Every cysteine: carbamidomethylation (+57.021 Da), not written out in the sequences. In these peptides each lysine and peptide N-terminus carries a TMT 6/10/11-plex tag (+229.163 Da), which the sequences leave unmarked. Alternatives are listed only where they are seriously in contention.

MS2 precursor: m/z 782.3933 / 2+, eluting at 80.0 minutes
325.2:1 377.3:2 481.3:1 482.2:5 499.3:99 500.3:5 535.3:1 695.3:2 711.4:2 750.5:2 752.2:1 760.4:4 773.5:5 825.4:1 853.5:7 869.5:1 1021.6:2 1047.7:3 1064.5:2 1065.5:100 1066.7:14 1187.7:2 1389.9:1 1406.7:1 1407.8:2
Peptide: FGTCGTPDPNLR, probability 0.99
Source protein: Phosphorylase superfamily protein (PAPYR_2358, A0ABQ8UQ64)
Precursor neutral mass: 1562.772 Da
Order not shown by the fragments: G2-T6, P7-D8, P9-R12
Assigned peaks:
377.3 b1
482.2 y4-NH3
499.3 y4
500.3 y4 iso1
711.4 y6
773.5 p-H2O++
853.5 b6
1047.7 b8-H2O
1065.5 b8
1066.7 b8 iso1
1187.7 y11

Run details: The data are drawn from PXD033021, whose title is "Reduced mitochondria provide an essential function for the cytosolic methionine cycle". The sample is from Paratrimastix pyriformis. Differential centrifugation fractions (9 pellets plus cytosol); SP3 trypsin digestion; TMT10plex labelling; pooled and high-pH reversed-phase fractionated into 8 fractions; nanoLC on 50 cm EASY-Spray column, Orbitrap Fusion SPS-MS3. Recorded for this sample: material: cells; tmt channels: differential centrifugation subcellular fractions (LOPIT). The protease here was trypsin. Run on Orbitrap Fusion, fragmented with CID. MS2 resolution: low (0.5 m/z tolerance).